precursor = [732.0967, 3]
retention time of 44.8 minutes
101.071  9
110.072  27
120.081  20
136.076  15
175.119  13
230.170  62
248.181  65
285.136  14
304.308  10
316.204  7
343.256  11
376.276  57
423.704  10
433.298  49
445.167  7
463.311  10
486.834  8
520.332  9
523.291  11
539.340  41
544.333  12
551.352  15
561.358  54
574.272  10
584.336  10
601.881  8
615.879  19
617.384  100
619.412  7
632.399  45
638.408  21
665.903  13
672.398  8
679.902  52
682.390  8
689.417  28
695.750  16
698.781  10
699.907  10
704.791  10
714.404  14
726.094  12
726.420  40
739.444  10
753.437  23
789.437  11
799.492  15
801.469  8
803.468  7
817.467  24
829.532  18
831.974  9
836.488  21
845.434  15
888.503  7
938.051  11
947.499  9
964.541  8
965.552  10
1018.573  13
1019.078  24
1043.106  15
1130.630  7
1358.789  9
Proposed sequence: [+229.1629]-LLYLLQQEASSTELK[+229.1629]
Conf.: probable
Chemical formula: C94[13C]8H170N20[15N]2O30; Intensity explained: 18%; Bonds covered: 4 of 14; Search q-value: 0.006; Order taken from the database: L2-Y3, L4-E8, A9-L14
Matched peaks: 376.276 y(1) +K[+229.1629] | 964.541 y(7) | 343.256 b(1) +[+229.1629]-L | 619.412 b(3) +LY | 726.094 precursor-H2O 3+ | 726.420 precursor-NH3 3+ | 101.071 Q immonium | 136.076 Y immonium | 230.170 tag ion | 965.552 y(7) isotope

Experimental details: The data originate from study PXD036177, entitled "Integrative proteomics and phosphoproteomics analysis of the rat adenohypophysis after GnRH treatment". Species of origin: Rattus norvegicus. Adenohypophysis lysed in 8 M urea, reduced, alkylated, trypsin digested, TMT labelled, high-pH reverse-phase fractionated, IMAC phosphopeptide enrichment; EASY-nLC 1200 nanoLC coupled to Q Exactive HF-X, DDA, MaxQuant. Experimental condition: material: adenohypophysis; multiplexed conditions: negative control and GnRH (gonadorelin) treated. Digestion enzyme: trypsin. Dissociation method: HCD.